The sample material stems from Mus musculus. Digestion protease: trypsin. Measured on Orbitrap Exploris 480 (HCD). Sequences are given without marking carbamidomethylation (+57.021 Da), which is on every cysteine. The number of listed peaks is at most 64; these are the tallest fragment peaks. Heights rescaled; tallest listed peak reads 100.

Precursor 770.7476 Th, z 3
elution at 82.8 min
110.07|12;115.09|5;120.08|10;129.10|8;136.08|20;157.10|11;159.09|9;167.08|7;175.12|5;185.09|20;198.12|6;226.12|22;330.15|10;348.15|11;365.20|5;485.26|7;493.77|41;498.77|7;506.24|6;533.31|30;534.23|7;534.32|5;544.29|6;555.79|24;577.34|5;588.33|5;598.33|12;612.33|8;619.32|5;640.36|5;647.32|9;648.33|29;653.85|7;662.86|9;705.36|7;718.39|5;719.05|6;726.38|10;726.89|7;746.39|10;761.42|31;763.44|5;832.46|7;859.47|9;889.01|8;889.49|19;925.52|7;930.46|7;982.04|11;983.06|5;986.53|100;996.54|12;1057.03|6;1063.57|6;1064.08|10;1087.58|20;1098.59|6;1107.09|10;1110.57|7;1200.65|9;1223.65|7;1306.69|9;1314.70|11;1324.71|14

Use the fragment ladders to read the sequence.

The precursor sits at m/z 770.7476 with charge 3+, so the neutral mass is 2309.221 Da.

The y series goes from the C-terminus, and its starting value is water plus a proton (19.018):
y1 175.12: +156.10 = R
y? 533.31: +358.19 = a stretch that the mass alone does not identify
y? 648.33: +115.02 = D
y? 761.42: +113.09 = L/I
y? 986.53: +225.11 = perhaps P + Q (order unknown)
y? 1087.58: +101.05 = T
y? 1200.65: +113.07 = L/I
y? 1314.70: +114.05 = N
How far from the last y ion to MH+? 995.53 = a stretch that the mass alone does not identify

The b series is read from the N-terminus and starts from a proton (1.007):
b2 185.09: +184.08 = perhaps P + S (order unknown)
b3 348.15: +163.06 = Y
b4 534.23: +186.08 = W
b5 647.32: +113.09 = L/I
b6 746.39: +99.07 = V
b7 859.47: +113.08 = L/I
b8 996.54: +137.07 = H
b9 1110.57: +114.03 = N
b10 1223.65: +113.08 = L/I
b11 1324.71: +101.06 = T

That gives <184.08>YWLVLHNLT<225.11>LD<358.19>R; these steps do not settle the rest. Leu and Ile weigh the same, so both are written L.

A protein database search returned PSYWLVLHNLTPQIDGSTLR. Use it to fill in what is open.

184.08 Da is PS, whose residues add up to 184.085.
225.11 Da is PQ, whose residues add up to 225.111.
358.19 Da is GSTL, whose residues add up to 358.185.
The peptide's calculated mass is 2309.217 Da.

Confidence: near certain, 99%
Peaks accounted for: {"986.53": "y9+", "493.77": "y9++", "761.42": "y7+", "533.31": "y5+", "648.33": "y6+", "555.79": "b9++", "226.12": "internal PQ", "185.09": "b2+", "1087.58": "y10+", "136.08": "immonium Y", "1324.71": "b11+", "110.07": "immonium H", "996.54": "b8+", "157.10": "a2+", "1314.70": "y12+", "348.15": "b3+", "982.04": "y17++", "726.38": "y13++", "746.39": "b6+", "330.15": "b3-H2O+", "1064.08": "y18++ iso1", "1107.09": "y19++", "1200.65": "y11+", "647.32": "b5+", "159.09": "immonium W", "1306.69": "b11-H2O+", "859.47": "b7+", "662.86": "b11++", "612.33": "b10++", "889.01": "y16++", "653.85": "b11-H2O++", "485.26": "y9-NH3++", "498.77": "b8++", "1223.65": "b10+", "1110.57": "b9+", "832.46": "y15++", "167.08": "b2-H2O+", "534.23": "b4+", "1098.59": "y19-NH3++", "1063.57": "y18++", "198.12": "internal PQ-CO", "544.29": "y10++", "506.24": "a4+", "175.12": "y1+", "365.20": "internal LHN", "619.32": "a5+"}